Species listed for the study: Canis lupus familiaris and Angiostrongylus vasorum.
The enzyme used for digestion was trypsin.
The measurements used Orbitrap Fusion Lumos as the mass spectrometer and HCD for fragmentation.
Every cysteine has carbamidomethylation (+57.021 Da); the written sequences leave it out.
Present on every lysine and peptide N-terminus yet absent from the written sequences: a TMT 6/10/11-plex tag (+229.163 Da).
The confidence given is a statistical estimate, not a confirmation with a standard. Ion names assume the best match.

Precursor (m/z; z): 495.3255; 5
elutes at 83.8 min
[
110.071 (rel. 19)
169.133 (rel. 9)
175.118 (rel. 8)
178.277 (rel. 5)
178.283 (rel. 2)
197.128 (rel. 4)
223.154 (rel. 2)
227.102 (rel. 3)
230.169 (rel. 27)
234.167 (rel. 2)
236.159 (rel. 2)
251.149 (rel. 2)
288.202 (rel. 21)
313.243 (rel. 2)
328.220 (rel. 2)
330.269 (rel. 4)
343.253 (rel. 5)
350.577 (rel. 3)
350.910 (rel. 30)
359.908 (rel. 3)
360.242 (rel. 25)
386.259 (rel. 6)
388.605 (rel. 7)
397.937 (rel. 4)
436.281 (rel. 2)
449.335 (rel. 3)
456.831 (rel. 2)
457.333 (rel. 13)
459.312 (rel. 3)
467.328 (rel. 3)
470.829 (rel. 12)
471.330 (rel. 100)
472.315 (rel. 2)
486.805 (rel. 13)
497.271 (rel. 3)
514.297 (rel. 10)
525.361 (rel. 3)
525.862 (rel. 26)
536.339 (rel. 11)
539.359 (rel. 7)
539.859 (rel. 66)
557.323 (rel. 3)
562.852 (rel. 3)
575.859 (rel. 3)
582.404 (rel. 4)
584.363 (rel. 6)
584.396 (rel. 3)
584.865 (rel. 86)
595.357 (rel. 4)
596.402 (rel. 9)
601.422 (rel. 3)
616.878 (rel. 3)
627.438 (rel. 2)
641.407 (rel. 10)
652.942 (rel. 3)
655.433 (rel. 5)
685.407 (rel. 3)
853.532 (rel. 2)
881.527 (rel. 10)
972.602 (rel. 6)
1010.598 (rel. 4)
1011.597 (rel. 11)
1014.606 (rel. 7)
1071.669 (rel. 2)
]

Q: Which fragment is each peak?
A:
110.071: imm H
169.133: int PV-CO
175.118: y1
197.128: int PV
223.154: int HL-CO
227.102: int PE
230.169: intact tag
251.149: int HL
288.202: y2
343.253: b1
360.242: b5^3+
397.937: b6^3+
436.281: y5^2+
459.312: int TK
471.330: b4^2+
486.805: y6^2+
497.271: y4-NH3
514.297: y4
536.339: y7^2+
539.859: b5^2+
575.859: y8-H2O^2+
584.363: int KPE
584.396: b3
584.865: y8^2+
596.402: b6^2+
641.407: y9^2+
652.942: b7^2+
655.433: int PVTK
685.407: int TKPE
881.527: int PVTKPE
972.602: y6
1071.669: y7

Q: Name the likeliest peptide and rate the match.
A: LQIKHLLPVTKPEIR
Probability: 0.99
Close rivals: none

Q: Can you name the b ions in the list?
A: b1, b3, b4, b5, b6 and b7.

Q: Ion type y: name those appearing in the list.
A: y1, y2, y4, y5, y6, y7, y8 and y9.